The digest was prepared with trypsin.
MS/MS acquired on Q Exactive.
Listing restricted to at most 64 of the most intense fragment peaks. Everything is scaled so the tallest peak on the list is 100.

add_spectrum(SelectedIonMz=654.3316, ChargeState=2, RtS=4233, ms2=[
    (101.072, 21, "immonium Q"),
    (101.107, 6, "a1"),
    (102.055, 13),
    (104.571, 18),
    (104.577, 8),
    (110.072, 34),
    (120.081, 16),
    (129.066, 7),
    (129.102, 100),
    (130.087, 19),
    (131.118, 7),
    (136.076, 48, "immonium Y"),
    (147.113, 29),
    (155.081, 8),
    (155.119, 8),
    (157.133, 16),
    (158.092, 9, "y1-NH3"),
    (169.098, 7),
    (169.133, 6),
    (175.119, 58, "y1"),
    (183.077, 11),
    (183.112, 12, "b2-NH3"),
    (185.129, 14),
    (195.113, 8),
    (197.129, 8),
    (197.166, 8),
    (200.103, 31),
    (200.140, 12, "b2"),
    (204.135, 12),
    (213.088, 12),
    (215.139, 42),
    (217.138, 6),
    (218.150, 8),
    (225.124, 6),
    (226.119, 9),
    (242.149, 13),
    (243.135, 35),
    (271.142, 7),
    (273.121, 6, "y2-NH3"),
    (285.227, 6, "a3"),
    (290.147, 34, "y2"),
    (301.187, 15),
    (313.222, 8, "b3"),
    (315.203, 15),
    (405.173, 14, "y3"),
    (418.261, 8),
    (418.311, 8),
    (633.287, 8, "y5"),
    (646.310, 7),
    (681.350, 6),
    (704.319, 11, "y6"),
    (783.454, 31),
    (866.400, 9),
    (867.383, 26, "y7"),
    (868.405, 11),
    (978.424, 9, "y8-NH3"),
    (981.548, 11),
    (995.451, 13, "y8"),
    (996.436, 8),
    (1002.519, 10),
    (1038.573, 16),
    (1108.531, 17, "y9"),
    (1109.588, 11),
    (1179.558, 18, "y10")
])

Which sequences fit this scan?
KALQYAIDN(+0.98)DR (near certain, 99%)

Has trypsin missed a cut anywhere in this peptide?
The missed-cleavage count is 1, with no cut after K1.

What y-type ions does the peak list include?
y1, y2, y3, y5, y6, y7, y8, y9 and y10.

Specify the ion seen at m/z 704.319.
The peak at m/z 704.319 is the ion y6, which here means the last 6 residues (AIDNDR), charge 1+.